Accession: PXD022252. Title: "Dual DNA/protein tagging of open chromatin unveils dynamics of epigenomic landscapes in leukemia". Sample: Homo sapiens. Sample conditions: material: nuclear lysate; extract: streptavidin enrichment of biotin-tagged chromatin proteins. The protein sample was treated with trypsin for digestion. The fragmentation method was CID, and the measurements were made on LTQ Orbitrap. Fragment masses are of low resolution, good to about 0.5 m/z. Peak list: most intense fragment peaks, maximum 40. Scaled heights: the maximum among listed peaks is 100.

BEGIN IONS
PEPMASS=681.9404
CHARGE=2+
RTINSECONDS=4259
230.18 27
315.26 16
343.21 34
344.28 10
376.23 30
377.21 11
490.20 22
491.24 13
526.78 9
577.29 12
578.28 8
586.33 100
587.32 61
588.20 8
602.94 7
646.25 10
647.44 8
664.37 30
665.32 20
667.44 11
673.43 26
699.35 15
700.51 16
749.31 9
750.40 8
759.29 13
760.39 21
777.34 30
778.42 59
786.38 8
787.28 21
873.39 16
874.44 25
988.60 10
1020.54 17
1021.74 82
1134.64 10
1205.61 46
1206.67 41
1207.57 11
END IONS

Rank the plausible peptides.
[+229.1629]-IFSSLPLK[+229.1629] (prob. 99%)

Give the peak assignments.
mz,ion
315.26,a1
343.21,b1
376.23,y1
377.21,y1+i
490.20,b2
577.29,b3
586.33,y3
646.25,b4-H2O
664.37,b4
699.35,y4
759.29,b5-H2O
777.34,b5
786.38,y5
873.39,y6
874.44,b6
1020.54,y7

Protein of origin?
Retroelement silencing factor 1 (RESF1, Q9HCM1), residues 912 to 919.

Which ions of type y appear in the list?
y1, y3, y4, y5, y6 and y7.

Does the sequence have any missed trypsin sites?
No, none.